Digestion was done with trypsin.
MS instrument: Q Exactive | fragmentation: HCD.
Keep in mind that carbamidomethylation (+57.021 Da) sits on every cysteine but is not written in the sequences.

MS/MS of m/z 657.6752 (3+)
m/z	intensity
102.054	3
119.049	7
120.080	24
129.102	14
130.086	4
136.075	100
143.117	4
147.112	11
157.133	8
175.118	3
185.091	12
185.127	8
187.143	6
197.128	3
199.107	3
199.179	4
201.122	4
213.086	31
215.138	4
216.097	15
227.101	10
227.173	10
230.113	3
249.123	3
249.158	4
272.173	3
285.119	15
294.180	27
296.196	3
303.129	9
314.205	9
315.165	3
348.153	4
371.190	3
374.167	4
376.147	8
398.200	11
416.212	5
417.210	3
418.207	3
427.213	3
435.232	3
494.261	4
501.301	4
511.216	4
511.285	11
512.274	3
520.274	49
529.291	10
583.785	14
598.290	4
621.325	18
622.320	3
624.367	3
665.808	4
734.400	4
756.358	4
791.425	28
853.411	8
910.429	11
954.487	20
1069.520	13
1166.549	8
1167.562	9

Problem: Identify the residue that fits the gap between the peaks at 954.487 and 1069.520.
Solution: A residue mass of 115.027, that of aspartate (D), matches the observed gap of 115.033.

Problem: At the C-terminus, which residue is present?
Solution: Residue: lysine (K).

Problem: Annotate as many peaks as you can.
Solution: y1 (147.112), y2 (294.180), y4 (520.274), y5 (621.325), y6 (734.400), y7 (791.425), y8 (954.487), y9 (1069.520), y10(2+) (583.785), b2 (216.097), b3 (303.129), b4 (416.212), b5 (529.291), y1-H2O (129.102), y1-NH3 (130.086), b3-H2O (285.119), b4-H2O (398.200), b5-H2O (511.285), b5-NH3 (512.274), b6-H2O (624.367), a5 (501.301), PD-CO internal (185.091), LT-CO internal (187.143), LT-H2O internal (197.128), TP internal (199.107), IL-CO internal (199.179), SI internal (201.122), PD internal (213.086), LT internal (215.138), PE internal (227.101), IL internal (227.173), SIL-H2O internal (296.196), SIL internal (314.205), NSI internal (315.165), PEF internal (374.167), YPD internal (376.147), Imm-E (102.054), Imm-F (120.080), Imm-Y (136.075)

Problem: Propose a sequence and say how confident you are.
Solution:
  TNSILIYPDYGLTPEFK 0.99

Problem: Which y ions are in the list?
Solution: y1, y2, y4, y5, y6, y7, y8, y9 and y10.

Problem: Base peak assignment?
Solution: The identity of the m/z 136.075 peak is Imm-Y: the immonium ion of tyrosine.

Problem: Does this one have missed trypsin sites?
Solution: No, none.

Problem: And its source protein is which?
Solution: Vegetative-specific protein H5 (cinB, P14326, Dictyostelium discoideum), residues 108 to 124; it is shared, with other genes numbering 2.